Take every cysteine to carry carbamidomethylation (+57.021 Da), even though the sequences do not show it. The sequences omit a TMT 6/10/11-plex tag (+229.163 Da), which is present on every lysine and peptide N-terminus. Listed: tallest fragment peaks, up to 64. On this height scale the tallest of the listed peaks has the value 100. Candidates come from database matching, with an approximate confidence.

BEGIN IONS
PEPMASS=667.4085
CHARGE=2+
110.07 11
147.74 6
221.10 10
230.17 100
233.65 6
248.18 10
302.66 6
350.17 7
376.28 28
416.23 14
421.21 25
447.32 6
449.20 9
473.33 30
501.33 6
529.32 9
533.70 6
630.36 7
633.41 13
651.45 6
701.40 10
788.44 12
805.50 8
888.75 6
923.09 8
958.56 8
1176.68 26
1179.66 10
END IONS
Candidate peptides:
1. GELTASVAK | 0.99
Chemical formula: C53[13C]8H106N12[15N]2O18
Mass error: +0.4 ppm
Intensity explained: 53%
Backbone bonds with an ion: 7 of 8
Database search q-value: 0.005
Protein match: Mitogen-activated protein kinase kinase kinase kinase 2 (MAP4K2, Q12851)
Position in protein: 159-167
Species: Homo sapiens
Neutral mass: 1332.802 Da
Termini: one end was not made by the enzyme
Residues whose order the peaks leave open: G1-E2
Matched peaks: 376.28 -> y1 | 447.32 -> y2 | 633.41 -> y4 | 805.50 -> y6 | 416.23 -> b2 | 529.32 -> b3 | 630.36 -> b4 | 701.40 -> b5 | 788.44 -> b6 | 501.33 -> a3 | 230.17 -> cleaved tag

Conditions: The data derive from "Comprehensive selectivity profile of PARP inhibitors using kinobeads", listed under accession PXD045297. Origin (species): Homo sapiens. The sample: material: lysate mix of HEK293, K-562, HepG2 cells and placenta; method: kinobeads pull-down, TMT labelled. Digest: trypsin.